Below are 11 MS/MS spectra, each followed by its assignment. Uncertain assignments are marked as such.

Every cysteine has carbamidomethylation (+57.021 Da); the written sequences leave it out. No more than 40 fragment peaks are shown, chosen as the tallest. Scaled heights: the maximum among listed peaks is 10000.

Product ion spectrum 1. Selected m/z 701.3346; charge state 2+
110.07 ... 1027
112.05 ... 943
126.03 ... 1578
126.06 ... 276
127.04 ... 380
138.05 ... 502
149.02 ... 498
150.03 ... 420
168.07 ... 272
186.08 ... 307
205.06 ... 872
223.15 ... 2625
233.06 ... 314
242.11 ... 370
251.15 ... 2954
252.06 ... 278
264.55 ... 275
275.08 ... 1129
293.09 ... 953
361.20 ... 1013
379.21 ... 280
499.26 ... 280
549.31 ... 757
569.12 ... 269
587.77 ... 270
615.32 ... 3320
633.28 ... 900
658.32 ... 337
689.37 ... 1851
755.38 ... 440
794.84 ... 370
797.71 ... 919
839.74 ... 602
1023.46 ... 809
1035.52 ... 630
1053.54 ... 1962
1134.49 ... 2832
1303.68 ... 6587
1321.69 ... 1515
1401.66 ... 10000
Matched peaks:
- 615.32: y6
- 1023.46: y10
- 251.15: b2 +HI
- 379.21: b3 +Q
- 549.31: b5 +GL
- 755.38: y8-H3PO4
- 1053.54: y11-H3PO4
- 1134.49: y11-NH3
- 361.20: b3-H2O
- 689.37: b7-H3PO4
- 223.15: a2
- 1401.66: p
- 242.11: internal PSG
- 110.07: imm(H)
Peptide call: HIQGLGT(ph)PSGQAR (0.90)
Modified residues: phosphorylation on T7
Mass error: -1.1 ppm
Matched intensity: 58%
Cleavages seen: 4 of 12
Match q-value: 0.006
Precursor neutral mass: 1400.655 Da

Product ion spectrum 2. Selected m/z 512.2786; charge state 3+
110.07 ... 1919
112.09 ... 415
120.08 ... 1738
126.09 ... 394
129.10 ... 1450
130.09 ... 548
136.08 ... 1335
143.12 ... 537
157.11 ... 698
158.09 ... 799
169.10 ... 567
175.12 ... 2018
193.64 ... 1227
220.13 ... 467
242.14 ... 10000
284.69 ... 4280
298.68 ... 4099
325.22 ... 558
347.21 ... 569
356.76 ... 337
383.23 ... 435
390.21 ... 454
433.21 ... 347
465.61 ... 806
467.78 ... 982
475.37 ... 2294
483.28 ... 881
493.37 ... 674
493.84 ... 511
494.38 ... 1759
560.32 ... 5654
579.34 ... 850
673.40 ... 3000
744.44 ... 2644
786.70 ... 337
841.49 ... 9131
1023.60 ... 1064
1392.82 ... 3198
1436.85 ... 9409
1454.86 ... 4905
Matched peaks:
- 175.12: y1 +R
- 390.21: y3 +QS
- 560.32: y5 +GI
- 673.40: y6 +L
- 744.44: y7 +A
- 841.49: y8 +P
- 157.11: b2^2 +RR
- 158.09: y1-NH3
- 1023.60: y10-H3PO4
- 483.28: b4-H3PO4
- 242.14: b4-H3PO4^2
- 298.68: b5-H3PO4^2
- 347.21: b6-H3PO4^2
- 467.78: b9-H3PO4^2
- 169.10: internal PA
- 112.09: imm(R-NH3)
Peptide call: RRTS(ph)LPALGIQSR (0.90); alternatively RRT(ph)SLPALGIQSR (0.10)
Modified residues: phosphorylation on S4
Mass error: -0.1 ppm
Matched intensity: 52%
Cleavages seen: 7 of 12
Protein match: Phosphodiesterase (A0A913XXH7)
Residues: 251-263
Precursor neutral mass: 1533.814 Da

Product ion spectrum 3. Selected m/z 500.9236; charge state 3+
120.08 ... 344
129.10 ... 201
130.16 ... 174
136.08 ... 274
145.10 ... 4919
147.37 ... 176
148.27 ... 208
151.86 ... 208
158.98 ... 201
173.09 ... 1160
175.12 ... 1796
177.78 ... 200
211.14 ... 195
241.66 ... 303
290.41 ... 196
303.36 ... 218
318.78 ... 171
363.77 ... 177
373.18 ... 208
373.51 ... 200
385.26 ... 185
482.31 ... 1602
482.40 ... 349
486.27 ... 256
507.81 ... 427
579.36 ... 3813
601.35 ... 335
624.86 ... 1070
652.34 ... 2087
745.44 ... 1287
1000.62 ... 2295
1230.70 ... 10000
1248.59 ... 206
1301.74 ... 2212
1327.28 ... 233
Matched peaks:
- 175.12: y1 +R
- 385.26: y3 +PL
- 482.31: y4 +P
- 241.66: y4^2
- 579.36: y5 +P
- 173.09: b2 +TA
- 745.44: y7-H3PO4
- 507.81: y9-H3PO4^2
- 1230.70: y11-H3PO4
- 1301.74: y12-H3PO4
- 145.10: a2
- 211.14: internal LP
- 373.18: internal SER
- 486.27: internal SERL
Peptide call: TASERLPS(ph)PPPLR (0.99)
Modified residues: phosphorylation on S8
Mass error: -0.5 ppm
Matched intensity: 75%
Cleavages seen: 5 of 12
Precursor neutral mass: 1499.749 Da

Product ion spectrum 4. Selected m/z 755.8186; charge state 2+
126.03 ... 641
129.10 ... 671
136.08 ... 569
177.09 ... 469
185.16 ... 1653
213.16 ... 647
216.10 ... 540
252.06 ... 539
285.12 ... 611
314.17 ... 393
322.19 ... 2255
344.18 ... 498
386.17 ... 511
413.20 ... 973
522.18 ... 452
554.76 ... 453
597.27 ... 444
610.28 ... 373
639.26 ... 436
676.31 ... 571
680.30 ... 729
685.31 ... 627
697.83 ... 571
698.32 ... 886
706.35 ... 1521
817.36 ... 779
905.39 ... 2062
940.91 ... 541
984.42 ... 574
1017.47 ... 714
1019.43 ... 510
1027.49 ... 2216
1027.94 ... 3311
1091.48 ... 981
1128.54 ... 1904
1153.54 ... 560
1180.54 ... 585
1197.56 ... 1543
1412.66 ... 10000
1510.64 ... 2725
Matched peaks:
- 322.19: y2 +FR
- 680.30: y5 +QDD
- 817.36: y6 +H
- 1027.49: y8 +PI
- 1128.54: y9 +T
- 216.10: b2 +SQ
- 1197.56: y10-H3PO4
- 639.26: y10-H2O^2
- 285.12: b3-H3PO4
- 386.17: b4-H3PO4
- 1091.48: b10-H3PO4
- 1510.64: p
Peptide call: SQS(ph)TPIHQDDFR (0.90)
Modified residues: phosphorylation on S3
Mass error: -1.5 ppm
Matched intensity: 32%
Cleavages seen: 6 of 11
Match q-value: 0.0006
Precursor neutral mass: 1509.623 Da

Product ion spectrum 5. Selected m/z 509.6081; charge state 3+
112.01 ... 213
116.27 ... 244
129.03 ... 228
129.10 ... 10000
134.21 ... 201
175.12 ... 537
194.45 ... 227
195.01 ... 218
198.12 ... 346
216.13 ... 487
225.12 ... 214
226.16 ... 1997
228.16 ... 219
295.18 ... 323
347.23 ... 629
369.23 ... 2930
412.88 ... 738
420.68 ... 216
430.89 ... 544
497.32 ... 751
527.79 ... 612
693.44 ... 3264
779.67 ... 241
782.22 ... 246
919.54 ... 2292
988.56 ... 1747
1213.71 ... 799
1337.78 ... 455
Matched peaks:
- 175.12: y1 +R
- 369.23: y3 +PP
- 497.32: y4 +K
- 693.44: y6 +PV
- 347.23: y6^2
- 919.54: y8 +PE
- 216.13: b2 +SK
- 988.56: y9-H3PO4
- 1213.71: y11-H3PO4
- 198.12: b2-H2O
- 295.18: b3-H2O
- 226.16: internal KP
Peptide call: SKPKS(ph)PEPVKPPR (0.95)
Modified residues: phosphorylation on S5
Mass error: +0.5 ppm
Matched intensity: 52%
Cleavages seen: 6 of 12
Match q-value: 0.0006
Precursor neutral mass: 1525.802 Da

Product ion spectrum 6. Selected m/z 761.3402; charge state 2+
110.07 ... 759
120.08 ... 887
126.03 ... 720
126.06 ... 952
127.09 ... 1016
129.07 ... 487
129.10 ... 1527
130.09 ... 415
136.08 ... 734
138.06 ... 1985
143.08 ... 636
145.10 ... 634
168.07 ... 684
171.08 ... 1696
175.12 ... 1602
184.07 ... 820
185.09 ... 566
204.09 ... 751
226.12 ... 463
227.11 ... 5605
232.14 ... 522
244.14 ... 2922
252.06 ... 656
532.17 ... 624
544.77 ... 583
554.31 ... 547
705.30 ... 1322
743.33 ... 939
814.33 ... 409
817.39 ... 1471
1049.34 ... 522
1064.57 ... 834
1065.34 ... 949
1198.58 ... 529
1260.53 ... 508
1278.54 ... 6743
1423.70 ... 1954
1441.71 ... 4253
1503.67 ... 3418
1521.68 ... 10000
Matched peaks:
- 175.12: y1 +R
- 705.30: y5
- 1278.54: y10
- 244.14: b2 +SR
- 817.39: b7
- 1260.53: y10-H2O
- 227.11: b2-NH3
- 1521.68: p
- 136.08: imm(Y)
Peptide call: SRPPYTDY(ph)VSTR (0.80); alternatively SRPPYTDYVS(ph)TR (0.05)
Protein match: non-specific serine/threonine protein kinase (A0A913Y523)
Residues: 158-169
Precursor neutral mass: 1520.666 Da

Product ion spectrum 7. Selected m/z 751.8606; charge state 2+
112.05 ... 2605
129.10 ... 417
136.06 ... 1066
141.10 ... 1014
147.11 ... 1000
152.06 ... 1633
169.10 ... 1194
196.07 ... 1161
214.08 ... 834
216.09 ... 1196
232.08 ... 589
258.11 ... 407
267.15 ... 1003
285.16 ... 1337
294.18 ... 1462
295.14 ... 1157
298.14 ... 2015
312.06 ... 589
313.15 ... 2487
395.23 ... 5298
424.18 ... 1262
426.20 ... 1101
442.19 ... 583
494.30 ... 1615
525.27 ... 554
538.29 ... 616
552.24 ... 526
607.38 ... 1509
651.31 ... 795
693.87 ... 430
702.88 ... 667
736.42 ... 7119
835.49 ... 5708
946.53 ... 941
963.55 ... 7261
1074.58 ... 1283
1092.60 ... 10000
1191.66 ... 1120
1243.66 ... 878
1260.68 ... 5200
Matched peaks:
- 147.11: y1 +K
- 294.18: y2 +F
- 395.23: y3 +T
- 494.30: y4 +V
- 607.38: y5 +L
- 736.42: y6 +E
- 835.49: y7 +V
- 963.55: y8 +Q
- 1092.60: y9 +E
- 1191.66: y10 +V
- 312.06: b3 +GS(ph)S
- 129.10: y1-H2O
- 946.53: y8-NH3
- 1074.58: y9-H2O
- 538.29: y9-NH3^2
- 1260.68: y11-H2O
- 214.08: b3-H3PO4
- 313.15: b4-H3PO4
- 442.19: b5-H3PO4
- 702.88: p-H3PO4^2
- 258.11: internal EQ
Peptide call: GS(ph)SVEQVELVTFK (0.50); alternatively GSS(ph)VEQVELVTFK (0.45)
Precursor neutral mass: 1501.707 Da

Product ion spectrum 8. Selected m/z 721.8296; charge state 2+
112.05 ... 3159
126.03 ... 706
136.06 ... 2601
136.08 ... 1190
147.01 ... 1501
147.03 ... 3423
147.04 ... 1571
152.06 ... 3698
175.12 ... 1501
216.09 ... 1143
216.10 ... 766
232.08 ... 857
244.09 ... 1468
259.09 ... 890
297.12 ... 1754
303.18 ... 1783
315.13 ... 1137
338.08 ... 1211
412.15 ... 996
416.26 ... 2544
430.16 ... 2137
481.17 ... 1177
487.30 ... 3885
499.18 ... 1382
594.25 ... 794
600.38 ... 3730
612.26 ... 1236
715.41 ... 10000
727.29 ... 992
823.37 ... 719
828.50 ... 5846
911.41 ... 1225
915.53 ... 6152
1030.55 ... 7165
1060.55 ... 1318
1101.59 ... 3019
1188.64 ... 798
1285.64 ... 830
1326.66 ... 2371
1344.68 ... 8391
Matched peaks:
- 175.12: y1 +R
- 303.18: y2 +Q
- 416.26: y3 +L
- 487.30: y4 +A
- 600.38: y5 +L
- 715.41: y6 +D
- 828.50: y7 +L
- 915.53: y8 +S
- 1030.55: y9 +D
- 1101.59: y10 +A
- 244.09: b3-H3PO4
- 315.13: b4-H3PO4
- 430.16: b5-H3PO4
Peptide call: SS(ph)SADSLDLALQR (0.50); alternatively S(ph)SSADSLDLALQR (0.40); alternatively SSS(ph)ADSLDLALQR (0.10)
Protein match: Alpha-catulin (A0A913XCM6)
Residues: 352-364
Precursor neutral mass: 1441.645 Da

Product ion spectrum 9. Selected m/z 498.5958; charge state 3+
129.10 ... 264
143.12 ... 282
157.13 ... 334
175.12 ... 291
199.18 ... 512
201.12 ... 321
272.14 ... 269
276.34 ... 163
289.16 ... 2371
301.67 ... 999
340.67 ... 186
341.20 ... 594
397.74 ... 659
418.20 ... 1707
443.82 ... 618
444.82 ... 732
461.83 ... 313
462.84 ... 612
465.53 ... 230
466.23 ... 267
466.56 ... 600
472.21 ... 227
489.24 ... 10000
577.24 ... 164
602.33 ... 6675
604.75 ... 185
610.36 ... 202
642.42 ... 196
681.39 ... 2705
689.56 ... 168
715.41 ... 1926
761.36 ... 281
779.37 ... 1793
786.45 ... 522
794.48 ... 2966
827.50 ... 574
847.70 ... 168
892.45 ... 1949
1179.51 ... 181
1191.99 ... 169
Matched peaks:
- 175.12: y1 +R
- 289.16: y2 +N
- 418.20: y3 +E
- 489.24: y4 +A
- 602.33: y5 +I
- 301.67: y5^2
- 715.41: y6 +L
- 786.45: y7 +A
- 779.37: b7
- 892.45: b8 +L
- 272.14: y2-NH3
- 472.21: y4-NH3
- 577.24: b5-H2O
- 610.36: b6-H3PO4
- 681.39: b7-H3PO4
- 761.36: b7-H2O
- 341.20: b7-H3PO4^2
- 794.48: b8-H3PO4
- 397.74: b8-H3PO4^2
Peptide call: TKS(ph)PTLALIAENR (0.80); alternatively T(ph)KSPTLALIAENR (0.15)
Protein match: Rapamycin-insensitive companion of mTOR-like (A0A913YUN4)
Residues: 1304-1316
Precursor neutral mass: 1492.766 Da

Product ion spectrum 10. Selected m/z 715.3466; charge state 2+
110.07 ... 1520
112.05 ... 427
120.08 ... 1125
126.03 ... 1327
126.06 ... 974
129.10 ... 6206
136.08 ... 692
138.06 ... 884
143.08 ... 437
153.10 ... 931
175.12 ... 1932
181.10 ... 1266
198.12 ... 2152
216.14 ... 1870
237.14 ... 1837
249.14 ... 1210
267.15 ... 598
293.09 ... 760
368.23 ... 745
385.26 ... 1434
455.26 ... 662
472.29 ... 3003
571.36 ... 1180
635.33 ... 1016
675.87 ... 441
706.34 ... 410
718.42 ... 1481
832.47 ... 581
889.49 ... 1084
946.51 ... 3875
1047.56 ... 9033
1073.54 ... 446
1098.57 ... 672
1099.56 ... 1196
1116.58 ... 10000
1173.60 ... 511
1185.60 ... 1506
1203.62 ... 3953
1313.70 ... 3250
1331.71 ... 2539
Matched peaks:
- 175.12: y1 +R
- 385.26: y3 +PL
- 472.29: y4 +S
- 571.36: y5 +V
- 718.42: y6 +F
- 832.47: y7 +N
- 889.49: y8 +G
- 946.51: y9 +G
- 1047.56: y10 +T
- 216.14: b2 +KS
- 368.23: y3-NH3
- 455.26: y4-NH3
- 1116.58: y11-H3PO4
- 1203.62: y12-H3PO4
- 198.12: b2-H2O
- 706.34: p-H2O^2
- 120.08: imm(F)
Peptide call: KSS(ph)TGGNFVSPLR (0.95)
Modified residues: phosphorylation on S3
Mass error: +1.7 ppm
Matched intensity: 59%
Cleavages seen: 10 of 12
Protein match: Myosin motor domain-containing protein (A0A913XNE4)
Residues: 999-1011
Precursor neutral mass: 1428.679 Da

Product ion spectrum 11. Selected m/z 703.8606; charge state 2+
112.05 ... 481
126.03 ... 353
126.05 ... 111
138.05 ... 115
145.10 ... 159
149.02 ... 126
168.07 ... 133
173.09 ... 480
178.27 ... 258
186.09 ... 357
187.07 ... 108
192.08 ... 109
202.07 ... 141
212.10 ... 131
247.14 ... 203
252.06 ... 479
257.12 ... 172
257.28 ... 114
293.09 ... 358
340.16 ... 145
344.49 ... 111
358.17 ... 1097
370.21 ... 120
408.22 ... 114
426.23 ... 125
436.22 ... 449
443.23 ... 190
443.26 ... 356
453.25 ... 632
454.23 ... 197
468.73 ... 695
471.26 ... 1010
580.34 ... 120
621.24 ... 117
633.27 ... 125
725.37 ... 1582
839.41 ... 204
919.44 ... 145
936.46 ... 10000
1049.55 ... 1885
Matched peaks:
- 443.23: y4
- 725.37: y7 +PGQ
- 839.41: y8 +N
- 936.46: y9 +P
- 468.73: y9^2
- 1049.55: y10 +L
- 173.09: b2 +TA
- 358.17: b4 +GQ
- 471.26: b5 +L
- 919.44: y9-NH3
- 212.10: b3-H2O
- 340.16: b4-H2O
- 453.25: b5-H2O
- 454.23: b5-NH3
- 145.10: a2
- 443.26: a5
- 186.09: internal GQ
- 257.12: internal AGQ
- 370.21: internal AGQL
Peptide call: TAGQLPNPGQGPNR (0.90)
Modified residues: none
Mass error: +0.3 ppm
Matched intensity: 82%
Cleavages seen: 6 of 13
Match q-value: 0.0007
Protein match: Vitellogenin (A0A913YHD6)
Residues: 1083-1096
Precursor neutral mass: 1405.707 Da

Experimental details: Source species: Exaiptasia diaphana. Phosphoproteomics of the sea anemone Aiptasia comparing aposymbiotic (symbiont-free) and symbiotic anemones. Digestion enzyme: trypsin. Where isotope peaks gave a fragment's charge, it was converted to its singly charged m/z.